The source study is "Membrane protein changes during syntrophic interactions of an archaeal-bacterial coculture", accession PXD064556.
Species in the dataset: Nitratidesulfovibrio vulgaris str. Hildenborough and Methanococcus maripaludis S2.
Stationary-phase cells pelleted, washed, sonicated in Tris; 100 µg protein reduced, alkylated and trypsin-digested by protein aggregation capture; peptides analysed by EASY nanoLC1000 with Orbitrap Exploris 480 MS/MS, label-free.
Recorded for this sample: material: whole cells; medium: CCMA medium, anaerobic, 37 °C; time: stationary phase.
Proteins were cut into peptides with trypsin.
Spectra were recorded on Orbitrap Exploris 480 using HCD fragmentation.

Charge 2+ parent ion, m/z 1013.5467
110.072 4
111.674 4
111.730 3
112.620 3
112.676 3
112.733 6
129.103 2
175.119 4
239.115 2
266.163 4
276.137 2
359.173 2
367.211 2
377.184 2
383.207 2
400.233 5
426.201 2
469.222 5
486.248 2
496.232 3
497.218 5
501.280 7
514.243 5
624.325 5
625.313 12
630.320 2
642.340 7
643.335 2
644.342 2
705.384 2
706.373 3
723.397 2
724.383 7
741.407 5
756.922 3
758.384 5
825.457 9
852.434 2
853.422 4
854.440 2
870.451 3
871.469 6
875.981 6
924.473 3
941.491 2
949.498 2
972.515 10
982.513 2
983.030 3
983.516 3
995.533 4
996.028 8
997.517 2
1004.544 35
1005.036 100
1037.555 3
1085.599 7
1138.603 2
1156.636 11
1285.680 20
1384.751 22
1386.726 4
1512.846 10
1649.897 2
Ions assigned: 175.119: y(1), 400.233: y(3), 501.280: y(4), 630.320: y(5), 758.384: y(6), 871.469: y(7), 972.515: y(8), 1085.599: y(9), 1156.636: y(10), 1285.680: y(11), 1384.751: y(12), 1512.846: y(13), 756.922: y(13)++, 1649.897: y(14), 825.457: y(14)++, 875.981: y(15)++, 276.137: b(2), 377.184: b(3), 514.243: b(4), 642.340: b(5), 741.407: b(6), 870.451: b(7), 941.491: b(8), 383.207: y(3)-NH3, 854.440: y(7)-NH3, 359.173: b(3)-H2O, 496.232: b(4)-H2O, 497.218: b(4)-NH3, 624.325: b(5)-H2O, 625.313: b(5)-NH3, 723.397: b(6)-H2O, 724.383: b(6)-NH3, 852.434: b(7)-H2O, 853.422: b(7)-NH3, 1037.555: b(9)-NH3, 1138.603: b(10)-NH3, 486.248: a(4), 1004.544: prec-H2O++, 1005.036: prec-NH3++, 239.115: int. TH, 266.163: int. HK, 367.211: int. THK, 110.072: immonium H
Leading candidate: QFTHKVEALTLQETPQR
P(correct): 99%
Elemental formula: C89H144N26O28
Calculated monoisotopic mass: 2025.0643 Da
Precursor error: +7.2 ppm
Cleavages seen: 14 of 16
From protein: Transcriptional regulator, putative (DVU_2547, Q728Q6)
Order taken from the database: Q1-F2, P15-Q16